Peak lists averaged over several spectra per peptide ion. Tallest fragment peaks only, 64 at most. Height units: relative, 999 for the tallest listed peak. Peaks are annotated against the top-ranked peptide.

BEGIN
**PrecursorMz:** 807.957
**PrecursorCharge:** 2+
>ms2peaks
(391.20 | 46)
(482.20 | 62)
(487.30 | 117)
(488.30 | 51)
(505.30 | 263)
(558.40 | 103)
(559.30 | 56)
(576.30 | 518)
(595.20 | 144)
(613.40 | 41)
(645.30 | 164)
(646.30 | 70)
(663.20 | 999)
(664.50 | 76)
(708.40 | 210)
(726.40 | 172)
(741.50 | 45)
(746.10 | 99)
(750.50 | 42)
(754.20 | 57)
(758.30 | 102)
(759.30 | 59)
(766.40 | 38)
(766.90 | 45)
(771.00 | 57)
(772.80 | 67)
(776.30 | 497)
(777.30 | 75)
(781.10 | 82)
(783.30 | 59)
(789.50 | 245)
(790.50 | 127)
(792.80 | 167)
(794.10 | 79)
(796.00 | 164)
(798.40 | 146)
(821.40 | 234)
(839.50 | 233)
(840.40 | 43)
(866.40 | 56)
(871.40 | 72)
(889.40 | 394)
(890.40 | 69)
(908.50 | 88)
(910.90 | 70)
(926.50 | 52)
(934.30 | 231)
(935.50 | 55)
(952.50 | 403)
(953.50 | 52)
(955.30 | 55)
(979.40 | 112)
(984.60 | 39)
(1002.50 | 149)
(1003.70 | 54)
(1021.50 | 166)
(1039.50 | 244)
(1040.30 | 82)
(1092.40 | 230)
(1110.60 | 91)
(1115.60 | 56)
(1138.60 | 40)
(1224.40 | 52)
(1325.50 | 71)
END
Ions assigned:
  391.20 y3
  482.20 b5-H2O
  505.30 y4
  558.40 y10++
  576.30 y5
  595.20 b6-H2O
  613.40 b6
  645.30 y6-H2O
  663.20 y6
  708.40 b7-H2O
  726.40 b7
  758.30 y7-H2O
  776.30 y7
  777.30 y7 iso1
  821.40 b8-H2O
  839.50 b8
  840.40 b8 iso1
  871.40 y8-H2O
  889.40 y8
  890.40 y8 iso1
  952.50 b9
  953.50 b9 iso1
  984.60 y9-H2O
  1002.50 y9
  1021.50 b10-H2O
  1039.50 b10
  1040.30 b10 iso1
  1110.60 b11
  1115.60 y10
Match: LSLADLILISANTDR (99%)
Formula: C70H123N19O24
Calculated mass: 1613.8988 Da
Order not fixed by the main ion series: L1-D5, T13-R15

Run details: Species of origin: Schizosaccharomyces pombe. Fragmentation method: CID. The fragment scans are low resolution (about ±0.5 m/z).